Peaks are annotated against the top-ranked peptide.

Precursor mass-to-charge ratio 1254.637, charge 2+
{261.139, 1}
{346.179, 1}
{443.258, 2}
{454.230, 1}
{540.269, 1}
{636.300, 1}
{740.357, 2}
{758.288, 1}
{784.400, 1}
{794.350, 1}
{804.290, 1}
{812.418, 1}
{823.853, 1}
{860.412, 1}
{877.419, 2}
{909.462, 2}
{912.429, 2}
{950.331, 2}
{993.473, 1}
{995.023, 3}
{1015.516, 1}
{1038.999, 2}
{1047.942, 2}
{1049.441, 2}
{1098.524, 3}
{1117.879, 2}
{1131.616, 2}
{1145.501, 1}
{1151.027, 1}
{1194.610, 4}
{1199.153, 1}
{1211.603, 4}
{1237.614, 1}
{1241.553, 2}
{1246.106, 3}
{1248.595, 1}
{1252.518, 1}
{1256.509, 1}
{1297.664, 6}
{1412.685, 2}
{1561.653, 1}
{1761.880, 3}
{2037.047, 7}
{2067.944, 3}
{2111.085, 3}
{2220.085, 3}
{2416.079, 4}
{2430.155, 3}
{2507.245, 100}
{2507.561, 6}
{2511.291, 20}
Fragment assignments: 443.258 y(5), 454.230 b(5)-H2O, 912.429 b(9), 993.473 b(10)-H2O, 1098.524 b(11), 1211.603 b(12), 1246.106 parent-NH3++, 1297.664 y(13), 2037.047 y(20)
Candidates, best first:
- AEVTAPDVEVSLPSVEVDVEAPGAK (confidence 0.60)
- another sequence or form (confidence 0.40)

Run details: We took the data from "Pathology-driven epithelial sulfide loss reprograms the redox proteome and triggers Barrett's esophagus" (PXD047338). The sample is from Homo sapiens. The peptides come from proteins digested with trypsin. Acquisition instrument: timsTOF Pro 2.